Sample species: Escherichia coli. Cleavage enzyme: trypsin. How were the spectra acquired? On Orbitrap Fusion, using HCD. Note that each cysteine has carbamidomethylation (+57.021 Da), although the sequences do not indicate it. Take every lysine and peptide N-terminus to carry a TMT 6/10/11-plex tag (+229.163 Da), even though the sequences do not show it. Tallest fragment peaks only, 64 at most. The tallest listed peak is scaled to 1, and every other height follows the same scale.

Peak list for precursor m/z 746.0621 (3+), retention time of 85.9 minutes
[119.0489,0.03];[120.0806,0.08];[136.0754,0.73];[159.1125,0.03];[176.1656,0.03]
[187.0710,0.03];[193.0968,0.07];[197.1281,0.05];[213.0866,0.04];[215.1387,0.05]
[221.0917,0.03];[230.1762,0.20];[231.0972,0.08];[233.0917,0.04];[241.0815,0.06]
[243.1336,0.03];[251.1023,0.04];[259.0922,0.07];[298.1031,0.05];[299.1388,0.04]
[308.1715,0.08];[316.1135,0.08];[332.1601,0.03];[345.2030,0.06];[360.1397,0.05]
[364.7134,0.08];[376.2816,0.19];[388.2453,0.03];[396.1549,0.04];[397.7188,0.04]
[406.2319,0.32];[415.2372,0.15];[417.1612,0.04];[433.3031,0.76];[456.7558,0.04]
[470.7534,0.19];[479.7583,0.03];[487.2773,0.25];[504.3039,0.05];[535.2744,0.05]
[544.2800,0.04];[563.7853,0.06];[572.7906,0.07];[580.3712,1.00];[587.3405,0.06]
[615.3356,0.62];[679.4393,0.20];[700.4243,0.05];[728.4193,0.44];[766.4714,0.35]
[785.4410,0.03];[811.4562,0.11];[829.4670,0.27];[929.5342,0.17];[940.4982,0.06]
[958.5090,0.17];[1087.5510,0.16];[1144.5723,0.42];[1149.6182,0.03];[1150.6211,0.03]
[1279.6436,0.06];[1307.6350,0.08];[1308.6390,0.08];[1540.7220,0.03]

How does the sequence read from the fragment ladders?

The precursor's neutral mass is 2235.164 Da, given m/z 746.0621 and charge 3+.

Reading the y ions from the C-terminus, with water plus a proton (19.018) as the start:
y1 376.2816: +357.2638 = K(+229.16)
y2 433.3031: +57.0215 = G
y3 580.3712: +147.0681 = F
y4 679.4393: +99.0681 = V
y5 766.4714: +87.0321 = S
y6 929.5342: +163.0628 = Y
y8 1149.6182: +220.0840 = tentatively G + Y, order unknown
Gap from the last y ion to MH+: 1086.55 = a gap that this step does not resolve

b series read N-terminus first; origin at a proton (1.007):
b1 345.2030: +344.1957 = D with the terminal +229.16
b3 487.2773: +142.0743 = a mass that would fit A + A
b4 615.3356: +128.0583 = Q
b5 728.4193: +113.0837 = L/I
b6 829.4670: +101.0477 = T
b7 958.5090: +129.0420 = E
b8 1087.5510: +129.0420 = E
b9 1144.5723: +57.0213 = G
b10 1307.6350: +163.0627 = Y

Combined: D<gap 142.0743>QLTEEGYYSVFGK. These steps give only the mass of each gap. L stands for leucine or isoleucine, which have the same mass.

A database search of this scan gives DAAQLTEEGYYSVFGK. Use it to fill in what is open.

The gap of 142.0743 is AA, calculated 142.074.
Its calculated mass is 2235.147 Da, and the precursor gives 2235.164.

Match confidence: secure, 99%
Fragment ions: y1 at 376.28, y2 at 433.30, y3 at 580.37, y4 at 679.44, y5 at 766.47, y6 at 929.53, y8 at 1149.62, b1 at 345.20, b3 at 487.28, b4 at 615.34, b5 at 728.42, b6 at 829.47, b7 at 958.51, b8 at 1087.55, b9 at 1144.57, b10 at 1307.64, y6-17^2 at 456.76, b6-18 at 811.46, b7-18 at 940.50, b12-17 at 1540.72, a2 at 388.25, a4 at 587.34, a5 at 700.42, a10 at 1279.64, int EG at 187.07, int GY-28 at 193.10, int LT-18 at 197.13, int TE-18 at 213.09, int LT at 215.14, int GY at 221.09, int TE at 231.10, int YS-18 at 233.09, int EE-18 at 241.08, int YS at 251.10, int EE at 259.09, int EEG-18 at 298.10, int EEG at 316.11, int TEE at 360.14, int TEEG at 417.16, immonium F at 120.08, immonium Y at 136.08, y8 iso1 at 1150.62, b10 iso1 at 1308.64